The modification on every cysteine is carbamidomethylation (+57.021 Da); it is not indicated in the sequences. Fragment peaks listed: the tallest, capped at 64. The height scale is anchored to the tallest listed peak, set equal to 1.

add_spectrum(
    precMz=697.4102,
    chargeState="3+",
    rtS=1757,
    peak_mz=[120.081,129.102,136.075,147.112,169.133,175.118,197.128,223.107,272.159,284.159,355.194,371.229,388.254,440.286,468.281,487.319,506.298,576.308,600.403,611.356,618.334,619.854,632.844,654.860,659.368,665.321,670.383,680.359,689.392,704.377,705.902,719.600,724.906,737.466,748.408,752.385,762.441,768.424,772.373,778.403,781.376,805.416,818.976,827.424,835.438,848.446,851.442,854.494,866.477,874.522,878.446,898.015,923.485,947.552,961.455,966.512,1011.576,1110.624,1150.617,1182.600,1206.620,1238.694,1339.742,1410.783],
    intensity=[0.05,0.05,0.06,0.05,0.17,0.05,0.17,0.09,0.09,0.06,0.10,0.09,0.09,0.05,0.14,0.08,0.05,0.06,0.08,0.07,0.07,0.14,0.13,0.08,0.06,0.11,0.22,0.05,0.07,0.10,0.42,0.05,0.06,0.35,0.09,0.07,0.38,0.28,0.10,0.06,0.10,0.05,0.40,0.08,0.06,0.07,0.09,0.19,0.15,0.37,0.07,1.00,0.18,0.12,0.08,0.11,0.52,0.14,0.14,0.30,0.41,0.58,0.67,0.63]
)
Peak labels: 147.112: y1 +K, 388.254: y3 +QL, 487.319: y4 +V, 600.403: y5 +L, 737.466: y6 +H, 874.522: y7 +H, 1011.576: y8 +H, 506.298: y8++, 1238.694: y11 +GAV, 619.854: y11++, 1339.742: y12 +T, 670.383: y12++, 1410.783: y13 +A, 705.902: y13++, 762.441: y14++ +L, 818.976: y15++ +L, 854.494: y16++ +A, 898.015: y17++ +S, 947.552: y18++ +V, 197.128: b2 +VP, 129.102: y1-H2O, 371.229: y3-NH3, 611.356: y11-NH3++, 169.133: a2, 272.159: internal SAL, 284.159: internal PVS, 355.194: internal PVSA, 468.281: internal PVSAL
Ranking: {"VPVSALLATGAVHHHLVQLK": "99%"}
Monoisotopic mass: 2089.2160 Da | Precursor error: -3.5 ppm | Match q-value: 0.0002

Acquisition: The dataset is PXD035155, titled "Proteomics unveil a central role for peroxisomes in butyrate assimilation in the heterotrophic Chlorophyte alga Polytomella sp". The sample was sourced from Polytomella sp. SAG 198.80. Sample details: strain: SAG 198.80; material: cells; medium: HBP medium with butyrate (1 gC/L); time: exponential growth phase. The protein sample was treated with trypsin for digestion. The instrument was Q Exactive HF.